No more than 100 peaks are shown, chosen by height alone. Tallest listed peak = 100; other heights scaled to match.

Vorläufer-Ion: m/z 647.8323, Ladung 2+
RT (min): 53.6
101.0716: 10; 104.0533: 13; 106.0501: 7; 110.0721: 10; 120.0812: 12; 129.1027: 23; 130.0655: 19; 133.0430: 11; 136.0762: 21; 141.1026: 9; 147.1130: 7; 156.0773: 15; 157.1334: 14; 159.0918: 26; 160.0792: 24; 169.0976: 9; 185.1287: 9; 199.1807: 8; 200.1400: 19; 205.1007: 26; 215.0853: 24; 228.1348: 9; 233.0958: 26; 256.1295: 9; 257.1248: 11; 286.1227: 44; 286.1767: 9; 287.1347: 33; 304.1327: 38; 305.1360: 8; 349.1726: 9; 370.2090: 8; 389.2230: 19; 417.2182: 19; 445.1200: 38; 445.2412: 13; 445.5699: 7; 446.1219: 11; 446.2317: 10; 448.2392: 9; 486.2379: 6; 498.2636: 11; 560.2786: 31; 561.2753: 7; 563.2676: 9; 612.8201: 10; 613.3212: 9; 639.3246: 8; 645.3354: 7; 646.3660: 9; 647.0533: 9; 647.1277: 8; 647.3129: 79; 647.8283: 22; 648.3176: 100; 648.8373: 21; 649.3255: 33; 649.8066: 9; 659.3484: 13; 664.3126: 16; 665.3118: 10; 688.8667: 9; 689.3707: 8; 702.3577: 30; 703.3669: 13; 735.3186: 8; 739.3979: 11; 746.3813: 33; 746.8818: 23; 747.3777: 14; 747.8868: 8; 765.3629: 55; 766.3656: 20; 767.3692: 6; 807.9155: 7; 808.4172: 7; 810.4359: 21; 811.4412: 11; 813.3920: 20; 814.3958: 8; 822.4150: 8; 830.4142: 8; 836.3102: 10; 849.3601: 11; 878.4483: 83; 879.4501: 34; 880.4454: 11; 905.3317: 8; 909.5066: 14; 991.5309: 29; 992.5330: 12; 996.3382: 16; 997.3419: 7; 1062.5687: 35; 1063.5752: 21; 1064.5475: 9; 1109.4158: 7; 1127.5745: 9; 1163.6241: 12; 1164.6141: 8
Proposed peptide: MTAILTTDVSDK
ID confidence: firm
Modifications: none
Theoretical neutral mass: 1293.6486 Da
Precursor mass error: +1.1 ppm
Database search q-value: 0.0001
Annotation: 104.0533 (Imm-M) | 129.1027 (y1-H2O) | 147.1130 (y1) | 205.1007 (a2) | 215.0853 (b2-H2O) | 233.0958 (b2) | 286.1227 (b3-H2O) | 286.1767 (int(TAI)) | 304.1327 (b3) | 305.1360 (b3 13C) | 349.1726 (y3) | 389.2230 (a4) | 417.2182 (b4) | 448.2392 (y4) | 563.2676 (y5) | 639.3246 (precursor-NH3++) | 647.8283 (precursor++) | 664.3126 (y6) | 665.3118 (y6 13C) | 765.3629 (y7) | 766.3656 (y7 13C) | 767.3692 (y7 13C2) | 878.4483 (y8) | 879.4501 (y8 13C) | 991.5309 (y9) | 992.5330 (y9 13C) | 1062.5687 (y10) | 1063.5752 (y10 13C) | 1163.6241 (y11)

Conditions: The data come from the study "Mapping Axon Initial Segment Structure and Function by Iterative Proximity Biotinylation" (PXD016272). This one is from Rattus norvegicus. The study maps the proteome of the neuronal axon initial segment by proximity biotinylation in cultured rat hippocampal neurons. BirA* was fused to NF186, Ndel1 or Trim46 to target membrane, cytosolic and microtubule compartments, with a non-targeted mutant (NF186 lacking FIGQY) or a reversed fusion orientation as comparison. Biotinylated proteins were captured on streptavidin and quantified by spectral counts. Biotin-treated DIV14 neurons expressing BirA* fusions; streptavidin bead capture, on-bead reduction, alkylation and trypsin digestion, C18 ZipTip cleanup; nanoLC on 15-cm EasySpray C18, 90-min gradient, Q Exactive Plus data-dependent top-10 HCD, spectral counting. Conditions of this sample: strain: Sprague-Dawley; material: primary hippocampal neurons; extract: streptavidin pull-down of biotinylated proteins. Proteins were digested with trypsin. Precursors were fragmented using HCD.